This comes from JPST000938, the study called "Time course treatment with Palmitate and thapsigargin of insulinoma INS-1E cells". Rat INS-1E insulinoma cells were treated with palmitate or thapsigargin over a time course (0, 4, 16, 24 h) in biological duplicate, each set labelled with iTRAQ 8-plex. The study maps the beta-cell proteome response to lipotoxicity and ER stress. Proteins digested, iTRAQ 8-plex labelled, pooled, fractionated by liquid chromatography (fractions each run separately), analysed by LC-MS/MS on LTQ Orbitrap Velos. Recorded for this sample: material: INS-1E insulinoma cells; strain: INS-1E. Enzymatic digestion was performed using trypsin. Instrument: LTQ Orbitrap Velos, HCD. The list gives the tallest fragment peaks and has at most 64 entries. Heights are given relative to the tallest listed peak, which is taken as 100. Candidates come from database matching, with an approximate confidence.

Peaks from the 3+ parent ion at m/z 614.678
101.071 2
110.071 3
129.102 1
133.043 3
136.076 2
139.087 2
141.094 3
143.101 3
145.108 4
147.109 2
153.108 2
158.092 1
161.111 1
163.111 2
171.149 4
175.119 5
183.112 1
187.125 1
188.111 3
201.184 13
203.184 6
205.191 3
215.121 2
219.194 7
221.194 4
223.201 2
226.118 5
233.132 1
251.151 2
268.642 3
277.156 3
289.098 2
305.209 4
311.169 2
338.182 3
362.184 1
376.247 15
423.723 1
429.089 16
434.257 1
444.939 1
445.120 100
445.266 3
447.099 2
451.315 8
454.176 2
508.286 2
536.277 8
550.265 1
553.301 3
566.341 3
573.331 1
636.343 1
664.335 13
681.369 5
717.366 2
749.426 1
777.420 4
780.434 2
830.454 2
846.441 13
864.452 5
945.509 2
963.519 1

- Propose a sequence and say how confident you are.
  (itraq8)-AC(cam)QLSVVVDDK(itraq8) (prob. 0.99)

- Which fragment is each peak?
  451.315 [y1], 566.341 [y2], 681.369 [y3], 780.434 [y4], 376.247 [b1], 536.277 [b2], 664.335 [b3], 777.420 [b4], 864.452 [b5], 963.519 [b6], 846.441 [b5-18], 945.509 [b6-18], 508.286 [a2], 636.343 [a3], 749.426 [a4], 101.071 [immonium Q], 133.043 [immonium C(cam)], 305.209 [cleaved tag]

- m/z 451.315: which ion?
  Peak m/z 451.315 -> y1: the last residue (K), charge 1+.

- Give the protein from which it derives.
  DNA (cytosine-5)-methyltransferase 1 (Dnmt1, Q9Z330, Rattus norvegicus), residues 1343 to 1353.

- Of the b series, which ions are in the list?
  b1, b2, b3, b4, b5 and b6.